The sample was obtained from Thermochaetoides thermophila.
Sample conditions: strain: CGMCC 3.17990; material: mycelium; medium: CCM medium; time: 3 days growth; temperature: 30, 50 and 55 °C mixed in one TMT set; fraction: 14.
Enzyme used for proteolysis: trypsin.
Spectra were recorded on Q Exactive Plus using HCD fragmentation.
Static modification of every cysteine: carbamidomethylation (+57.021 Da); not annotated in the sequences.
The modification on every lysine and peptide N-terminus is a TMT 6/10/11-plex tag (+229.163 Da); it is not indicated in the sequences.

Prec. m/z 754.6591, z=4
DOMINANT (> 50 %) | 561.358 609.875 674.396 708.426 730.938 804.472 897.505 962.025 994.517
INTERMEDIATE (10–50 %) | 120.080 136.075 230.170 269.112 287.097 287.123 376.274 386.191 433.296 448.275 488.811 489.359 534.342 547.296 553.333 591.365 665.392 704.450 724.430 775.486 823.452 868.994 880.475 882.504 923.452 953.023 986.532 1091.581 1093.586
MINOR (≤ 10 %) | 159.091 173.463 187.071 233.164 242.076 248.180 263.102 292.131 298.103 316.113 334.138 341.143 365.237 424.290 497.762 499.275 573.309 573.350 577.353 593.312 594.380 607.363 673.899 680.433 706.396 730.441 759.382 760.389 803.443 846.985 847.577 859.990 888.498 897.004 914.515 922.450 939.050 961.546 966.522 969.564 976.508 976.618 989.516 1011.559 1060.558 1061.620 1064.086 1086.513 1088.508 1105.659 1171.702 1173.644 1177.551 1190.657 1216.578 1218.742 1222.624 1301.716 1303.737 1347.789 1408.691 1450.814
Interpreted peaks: {"y1": 376.274, "y3": 847.577, "y3(2+)": 424.290, "y4": 976.618, "y4(2+)": 488.811, "y5": 1105.659, "y5(2+)": 553.333, "y6": 1218.742, "y6(2+)": 609.875, "y7": 1347.789, "y7(2+)": 674.396, "y8(2+)": 730.938, "y9(2+)": 804.472, "y10(2+)": 868.994, "y11(2+)": 897.505, "y12(2+)": 962.025, "y13(2+)": 1011.559, "b2": 448.275, "b3": 561.358, "b4": 708.426, "b5": 823.452, "b6": 880.475, "b7": 994.517, "b8": 1093.586, "b9": 1222.624, "b11": 1408.691, "y7-H2O(2+)": 665.392, "y10-H2O(2+)": 859.990, "y11-H2O(2+)": 888.498, "y12-H2O(2+)": 953.023, "b7-H2O": 976.508, "a4": 680.433, "a7": 966.522, "int(EG)": 187.071, "int(FD)": 263.102, "int(DGN)": 287.097, "int(EGE-H2O)": 298.103, "int(EGE)": 316.113, "int(GEF)": 334.138, "F immonium": 120.080, "intact tag": 230.170}
Peptide candidates:
1. FALFDGNVEGEFLELEENKK, probability 99%
Modifications: only the fixed ones; Monoisotopic mass: 3014.6209 Da; Share of listed intensity explained: 66%; Bonds covered: 17 of 19; Protein: Putative chaperone binding protein (CTHT_0043630, G0S8W2); Order not fixed by the main ion series: F1-A2, N18-K19